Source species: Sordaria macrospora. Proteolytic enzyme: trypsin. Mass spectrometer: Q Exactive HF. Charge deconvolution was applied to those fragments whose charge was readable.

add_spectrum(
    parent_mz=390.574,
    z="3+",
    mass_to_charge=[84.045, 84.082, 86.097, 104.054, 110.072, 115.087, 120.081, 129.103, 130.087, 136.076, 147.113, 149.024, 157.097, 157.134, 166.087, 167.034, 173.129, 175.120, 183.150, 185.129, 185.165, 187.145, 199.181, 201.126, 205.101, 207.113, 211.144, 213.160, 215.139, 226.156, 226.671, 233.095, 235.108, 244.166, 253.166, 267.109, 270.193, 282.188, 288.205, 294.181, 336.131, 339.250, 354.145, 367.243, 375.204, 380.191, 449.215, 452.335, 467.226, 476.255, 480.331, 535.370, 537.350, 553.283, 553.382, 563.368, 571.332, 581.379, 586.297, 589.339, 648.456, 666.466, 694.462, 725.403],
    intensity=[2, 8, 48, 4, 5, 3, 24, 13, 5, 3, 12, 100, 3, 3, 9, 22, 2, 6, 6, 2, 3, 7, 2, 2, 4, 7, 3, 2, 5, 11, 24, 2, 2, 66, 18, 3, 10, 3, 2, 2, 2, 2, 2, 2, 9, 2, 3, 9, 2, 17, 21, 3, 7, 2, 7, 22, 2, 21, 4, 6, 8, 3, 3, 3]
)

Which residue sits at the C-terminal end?
Lysine [K].

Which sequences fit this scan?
{"LRPLTLTMPK": "99%"}

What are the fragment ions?
mz,ion
147.11,y1
244.17,y2
375.20,y3
476.26,y4
589.34,y5
270.19,b2
367.24,b3
480.33,b4
581.38,b5
694.46,b6
129.10,y1-H2O
130.09,y1-NH3
226.16,y2-H2O
571.33,y5-H2O
253.17,b2-NH3
175.12,b3-H2O++
563.37,b5-H2O
282.19,b5-H2O++
339.25,a3
452.34,a4
553.38,a5
666.47,a6
183.15,internal-PL-CO
187.15,internal-LT-CO
205.10,internal-TM-CO
211.14,internal-PL
215.14,internal-LT
233.10,internal-TM
84.08,imm K-NH3
86.10,imm L/I
104.05,imm M

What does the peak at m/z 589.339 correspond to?
m/z: 589.339 | Ion: y5 | Description: the last 5 residues (LTMPK), charge 1+